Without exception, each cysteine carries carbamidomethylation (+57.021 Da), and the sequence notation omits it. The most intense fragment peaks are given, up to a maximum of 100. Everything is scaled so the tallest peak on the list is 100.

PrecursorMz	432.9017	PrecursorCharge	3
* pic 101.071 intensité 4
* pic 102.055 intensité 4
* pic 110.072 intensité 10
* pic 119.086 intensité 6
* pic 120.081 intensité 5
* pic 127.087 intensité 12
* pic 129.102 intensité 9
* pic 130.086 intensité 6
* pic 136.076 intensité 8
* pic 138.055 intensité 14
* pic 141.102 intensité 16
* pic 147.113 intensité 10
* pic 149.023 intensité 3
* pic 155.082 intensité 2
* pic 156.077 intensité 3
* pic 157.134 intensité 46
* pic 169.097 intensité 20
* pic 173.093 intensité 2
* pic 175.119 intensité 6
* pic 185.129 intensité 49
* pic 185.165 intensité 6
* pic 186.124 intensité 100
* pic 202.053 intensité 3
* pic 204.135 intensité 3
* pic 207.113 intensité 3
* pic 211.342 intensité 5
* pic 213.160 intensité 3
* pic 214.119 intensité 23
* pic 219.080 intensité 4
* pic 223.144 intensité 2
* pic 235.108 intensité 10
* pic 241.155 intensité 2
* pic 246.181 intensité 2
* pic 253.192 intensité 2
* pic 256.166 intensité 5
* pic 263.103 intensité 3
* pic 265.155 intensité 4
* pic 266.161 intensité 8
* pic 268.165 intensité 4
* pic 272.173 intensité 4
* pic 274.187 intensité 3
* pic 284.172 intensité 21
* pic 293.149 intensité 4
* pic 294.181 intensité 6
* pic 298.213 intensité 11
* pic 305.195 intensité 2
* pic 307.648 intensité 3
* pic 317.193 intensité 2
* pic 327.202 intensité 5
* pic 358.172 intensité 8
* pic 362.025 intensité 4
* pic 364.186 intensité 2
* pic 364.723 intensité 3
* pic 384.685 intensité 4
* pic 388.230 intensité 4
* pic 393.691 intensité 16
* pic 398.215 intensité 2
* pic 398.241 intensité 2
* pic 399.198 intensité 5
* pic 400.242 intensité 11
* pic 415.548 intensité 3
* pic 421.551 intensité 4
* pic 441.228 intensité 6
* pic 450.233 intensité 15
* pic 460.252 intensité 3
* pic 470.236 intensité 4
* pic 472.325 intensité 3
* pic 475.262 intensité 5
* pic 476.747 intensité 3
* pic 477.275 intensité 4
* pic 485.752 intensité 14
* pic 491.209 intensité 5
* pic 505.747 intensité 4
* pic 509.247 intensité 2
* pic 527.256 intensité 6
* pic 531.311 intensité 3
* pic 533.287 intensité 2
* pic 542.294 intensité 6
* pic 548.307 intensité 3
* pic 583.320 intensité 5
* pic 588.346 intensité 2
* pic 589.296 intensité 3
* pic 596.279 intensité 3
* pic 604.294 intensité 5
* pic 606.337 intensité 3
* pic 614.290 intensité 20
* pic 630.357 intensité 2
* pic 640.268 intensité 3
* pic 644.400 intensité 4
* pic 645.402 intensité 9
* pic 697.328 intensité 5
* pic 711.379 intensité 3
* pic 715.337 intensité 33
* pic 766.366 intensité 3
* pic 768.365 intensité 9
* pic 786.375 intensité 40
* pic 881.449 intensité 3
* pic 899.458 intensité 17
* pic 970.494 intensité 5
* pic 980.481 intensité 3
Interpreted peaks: a2 (186.124); internal-LA (185.129); internal-LA-28 (157.134); y7 (786.375); y6 (715.337); b2 (214.119); y2 (284.172); y5 (614.290); y8 (899.458); y7^2 (393.691); y8^2 (450.233); y9^2 (485.752); internal-LAL (298.213); y1 (147.113); immonium H (110.072); y7-18 (768.365); y1-18 (129.102); y6^2 (358.172); y2-18 (266.161); y4 (527.256); y8-18^2 (441.228); y10^2 (542.294); y1-17 (130.086); internal-VL-28 (185.165); y9 (970.494); b3 (327.202); internal-ALA (256.166); y6-18 (697.328); y3 (399.198); y11-17^2 (583.320); y7-18^2 (384.685); immonium Q (101.071); y5-18 (596.279); y5^2 (307.648); y8-18 (881.449); internal-VL (213.160); y9-18^2 (476.747); internal-AT-18 (155.082); b4 (398.241); internal-AT (173.093); y10-18^2 (533.287); y4-18 (509.247)
Possible sequences:
#1 NVLALATSQDHK (99%)
Modifications: none
Precursor error: -0.1 ppm
Intensity explained: 67%
Bonds covered: 10 of 11
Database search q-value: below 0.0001
Measured neutral mass: 1295.683 Da
Residues whose order the peaks leave open: N1-V2

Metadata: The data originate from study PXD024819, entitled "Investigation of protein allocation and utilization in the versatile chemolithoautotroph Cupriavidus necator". Sampled organism(s): Cupriavidus necator H16. Recorded for this sample: strain: H16 (DSM 428); genome: GCA_000009285.2; material: whole cells; setting: chemostat steady state; medium: minimal medium, ammonium limitation (fructose carbon source); dilution rate: 0.20 per hour. Protease used: trypsin. Fragmentation by HCD; spectra measured on Q Exactive HF.